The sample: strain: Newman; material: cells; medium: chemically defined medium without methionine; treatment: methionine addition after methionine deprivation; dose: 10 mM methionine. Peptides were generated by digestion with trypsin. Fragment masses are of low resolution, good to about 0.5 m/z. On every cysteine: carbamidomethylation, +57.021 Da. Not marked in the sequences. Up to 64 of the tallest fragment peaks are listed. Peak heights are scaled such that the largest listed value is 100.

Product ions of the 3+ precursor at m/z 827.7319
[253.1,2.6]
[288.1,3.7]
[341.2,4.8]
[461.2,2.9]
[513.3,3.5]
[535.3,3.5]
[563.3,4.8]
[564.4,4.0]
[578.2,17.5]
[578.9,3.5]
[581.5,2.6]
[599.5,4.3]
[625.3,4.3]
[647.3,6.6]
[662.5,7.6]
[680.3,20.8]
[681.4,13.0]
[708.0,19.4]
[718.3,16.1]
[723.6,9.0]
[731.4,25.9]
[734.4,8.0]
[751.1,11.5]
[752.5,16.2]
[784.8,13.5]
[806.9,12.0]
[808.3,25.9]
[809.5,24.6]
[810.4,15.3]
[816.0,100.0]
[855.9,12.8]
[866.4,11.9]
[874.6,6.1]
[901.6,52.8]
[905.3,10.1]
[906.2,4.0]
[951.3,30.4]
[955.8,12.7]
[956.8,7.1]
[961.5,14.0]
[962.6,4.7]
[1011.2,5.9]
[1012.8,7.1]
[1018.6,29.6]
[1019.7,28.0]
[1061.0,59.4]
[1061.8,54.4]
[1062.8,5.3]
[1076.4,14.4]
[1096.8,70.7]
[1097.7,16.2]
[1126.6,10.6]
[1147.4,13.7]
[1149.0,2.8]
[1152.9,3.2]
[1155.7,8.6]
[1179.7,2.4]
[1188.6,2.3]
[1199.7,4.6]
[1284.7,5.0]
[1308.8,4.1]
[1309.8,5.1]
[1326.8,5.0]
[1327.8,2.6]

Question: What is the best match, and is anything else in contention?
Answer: ETVNHVADLFAEHGSNIWFER(+10.01) (99%)

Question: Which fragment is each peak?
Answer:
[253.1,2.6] [unassigned]
[288.1,3.7] [unassigned]
[341.2,4.8] [unassigned]
[461.2,2.9] [y3+]
[513.3,3.5] [unassigned]
[535.3,3.5] [unassigned]
[563.3,4.8] [b5-H2O+]
[564.4,4.0] [unassigned]
[578.2,17.5] [unassigned]
[578.9,3.5] [unassigned]
[581.5,2.6] [unassigned]
[599.5,4.3] [b11++]
[625.3,4.3] [unassigned]
[647.3,6.6] [y4+]
[662.5,7.6] [b6-H2O+]
[680.3,20.8] [b6+]
[681.4,13.0] [unassigned]
[708.0,19.4] [unassigned]
[718.3,16.1] [y18+++]
[723.6,9.0] [unassigned]
[731.4,25.9] [unassigned]
[734.4,8.0] [b7-NH3+]
[751.1,11.5] [unassigned]
[752.5,16.2] [unassigned]
[784.8,13.5] [y20+++]
[806.9,12.0] [unassigned]
[808.3,25.9] [y13++]
[809.5,24.6] [unassigned]
[810.4,15.3] [unassigned]
[816.0,100.0] [unassigned]
[855.9,12.8] [unassigned]
[866.4,11.9] [b8+]
[874.6,6.1] [y6+]
[901.6,52.8] [y15++]
[905.3,10.1] [unassigned]
[906.2,4.0] [unassigned]
[951.3,30.4] [y16++]
[955.8,12.7] [unassigned]
[956.8,7.1] [unassigned]
[961.5,14.0] [y7+]
[962.6,4.7] [unassigned]
[1011.2,5.9] [unassigned]
[1012.8,7.1] [unassigned]
[1018.6,29.6] [y8+]
[1019.7,28.0] [unassigned]
[1061.0,59.4] [unassigned]
[1061.8,54.4] [unassigned]
[1062.8,5.3] [unassigned]
[1076.4,14.4] [unassigned]
[1096.8,70.7] [unassigned]
[1097.7,16.2] [unassigned]
[1126.6,10.6] [b10+]
[1147.4,13.7] [unassigned]
[1149.0,2.8] [b20++]
[1152.9,3.2] [unassigned]
[1155.7,8.6] [y9+]
[1179.7,2.4] [unassigned]
[1188.6,2.3] [unassigned]
[1199.7,4.6] [unassigned]
[1284.7,5.0] [y10+]
[1308.8,4.1] [b12-H2O+]
[1309.8,5.1] [unassigned]
[1326.8,5.0] [b12+]
[1327.8,2.6] [b12+ 13C]

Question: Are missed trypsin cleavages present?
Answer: Zero missed sites.

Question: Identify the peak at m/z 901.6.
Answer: Ion: y15++. m/z: 901.6. Corresponds to the last 15 residues (ADLFAEHGSNIWFER), charge 2+.

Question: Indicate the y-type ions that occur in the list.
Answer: y3, y4, y6, y7, y8, y9, y10, y13, y15, y16, y18 and y20.